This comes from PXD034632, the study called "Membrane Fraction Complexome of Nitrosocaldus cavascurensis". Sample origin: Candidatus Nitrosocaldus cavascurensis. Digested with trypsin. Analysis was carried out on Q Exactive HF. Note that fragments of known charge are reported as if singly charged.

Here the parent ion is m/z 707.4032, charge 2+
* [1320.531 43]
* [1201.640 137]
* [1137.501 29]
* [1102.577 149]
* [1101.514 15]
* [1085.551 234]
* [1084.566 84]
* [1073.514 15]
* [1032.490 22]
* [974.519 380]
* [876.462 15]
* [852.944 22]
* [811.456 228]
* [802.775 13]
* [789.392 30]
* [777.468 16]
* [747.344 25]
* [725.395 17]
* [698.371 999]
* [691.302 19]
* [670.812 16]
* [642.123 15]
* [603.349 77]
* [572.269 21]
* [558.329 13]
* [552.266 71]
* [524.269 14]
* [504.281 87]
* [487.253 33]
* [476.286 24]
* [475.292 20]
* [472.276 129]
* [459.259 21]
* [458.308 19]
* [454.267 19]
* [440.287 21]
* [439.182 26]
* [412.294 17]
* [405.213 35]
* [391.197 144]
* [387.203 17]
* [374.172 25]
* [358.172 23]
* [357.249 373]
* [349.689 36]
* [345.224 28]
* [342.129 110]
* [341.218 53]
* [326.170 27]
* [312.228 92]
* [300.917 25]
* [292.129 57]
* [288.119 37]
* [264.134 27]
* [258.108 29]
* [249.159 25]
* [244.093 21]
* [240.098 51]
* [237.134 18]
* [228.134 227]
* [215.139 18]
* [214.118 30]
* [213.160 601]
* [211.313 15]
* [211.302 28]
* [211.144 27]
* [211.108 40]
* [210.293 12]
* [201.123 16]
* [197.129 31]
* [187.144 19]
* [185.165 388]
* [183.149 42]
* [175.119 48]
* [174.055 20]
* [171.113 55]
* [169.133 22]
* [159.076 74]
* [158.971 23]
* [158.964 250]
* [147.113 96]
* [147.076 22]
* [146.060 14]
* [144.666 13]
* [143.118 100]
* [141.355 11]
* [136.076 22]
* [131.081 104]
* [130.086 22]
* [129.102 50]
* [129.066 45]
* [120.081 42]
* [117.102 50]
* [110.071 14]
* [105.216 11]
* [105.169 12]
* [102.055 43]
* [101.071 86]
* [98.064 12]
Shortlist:
#1 VLVQYIPEDPIK (99%)
Calculated mass: 1412.7915 Da | Error: +0.2 ppm | Explained intensity: 73% | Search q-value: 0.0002 | Observed mass: 1412.792 Da | Residues the ladder does not order: V1-L2, P7-E8, P10-I11
Ions assigned:
101.07,imm Q
102.06,imm E
129.10,y1-H2O
130.09,y1-NH3
136.08,imm Y
147.11,y1
183.15,IP-CO internal
185.17,a2
211.14,IP internal
213.16,b2
228.13,VQ internal
264.13,QY-CO internal
292.13,QY internal
312.23,b3
326.17,DPI internal
341.22,LVQ internal
342.13,PED internal
349.69,y6++
357.25,y3
391.20,VQY internal
405.21,QYI internal
412.29,a4
439.18,PEDP internal
440.29,b4
454.27,y4-H2O
472.28,y4
504.28,LVQY internal
552.27,PEDPI internal
603.35,b5
698.37,y6
811.46,y7
974.52,y8
1084.57,y9-H2O
1085.55,y9-NH3
1102.58,y9
1201.64,y10